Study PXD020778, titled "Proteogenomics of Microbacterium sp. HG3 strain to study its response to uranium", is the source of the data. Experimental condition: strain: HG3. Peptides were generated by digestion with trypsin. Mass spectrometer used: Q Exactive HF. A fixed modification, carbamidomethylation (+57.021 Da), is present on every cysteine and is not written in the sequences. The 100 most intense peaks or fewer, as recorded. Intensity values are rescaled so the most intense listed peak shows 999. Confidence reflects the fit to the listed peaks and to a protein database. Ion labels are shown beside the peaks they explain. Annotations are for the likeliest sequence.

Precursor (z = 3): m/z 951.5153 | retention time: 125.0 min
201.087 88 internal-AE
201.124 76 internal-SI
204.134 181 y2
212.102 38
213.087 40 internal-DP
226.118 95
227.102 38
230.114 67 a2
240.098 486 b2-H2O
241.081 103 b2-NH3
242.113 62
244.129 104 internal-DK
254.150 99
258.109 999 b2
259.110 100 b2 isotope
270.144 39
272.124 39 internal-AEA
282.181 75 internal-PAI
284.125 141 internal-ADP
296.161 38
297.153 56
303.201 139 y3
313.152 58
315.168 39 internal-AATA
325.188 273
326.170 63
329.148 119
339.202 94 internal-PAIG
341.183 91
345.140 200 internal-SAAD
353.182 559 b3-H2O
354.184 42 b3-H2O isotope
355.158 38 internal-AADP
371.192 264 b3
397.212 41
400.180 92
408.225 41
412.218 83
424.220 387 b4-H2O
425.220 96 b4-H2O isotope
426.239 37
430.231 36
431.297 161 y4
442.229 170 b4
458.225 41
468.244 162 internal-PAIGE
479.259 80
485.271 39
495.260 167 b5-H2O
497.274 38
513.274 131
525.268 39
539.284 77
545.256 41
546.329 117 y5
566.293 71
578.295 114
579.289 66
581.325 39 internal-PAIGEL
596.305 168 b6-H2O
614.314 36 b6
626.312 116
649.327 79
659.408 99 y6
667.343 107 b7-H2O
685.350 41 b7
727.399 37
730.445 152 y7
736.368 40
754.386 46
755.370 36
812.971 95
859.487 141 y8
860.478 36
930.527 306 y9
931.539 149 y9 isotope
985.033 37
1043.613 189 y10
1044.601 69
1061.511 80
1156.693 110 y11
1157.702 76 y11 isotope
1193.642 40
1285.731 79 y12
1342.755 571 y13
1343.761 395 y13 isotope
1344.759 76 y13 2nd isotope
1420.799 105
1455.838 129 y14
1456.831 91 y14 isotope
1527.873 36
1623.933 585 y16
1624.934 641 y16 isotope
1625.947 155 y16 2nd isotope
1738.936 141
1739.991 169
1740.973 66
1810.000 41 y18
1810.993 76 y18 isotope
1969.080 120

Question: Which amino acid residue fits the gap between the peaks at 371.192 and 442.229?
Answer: The match is alanine (A): gap 71.037, residue mass 71.037.

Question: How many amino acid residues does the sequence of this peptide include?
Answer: 29 residues long.

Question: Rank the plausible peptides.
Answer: EQIAATASISAADPAIGELIAEAIDKVGK (99%)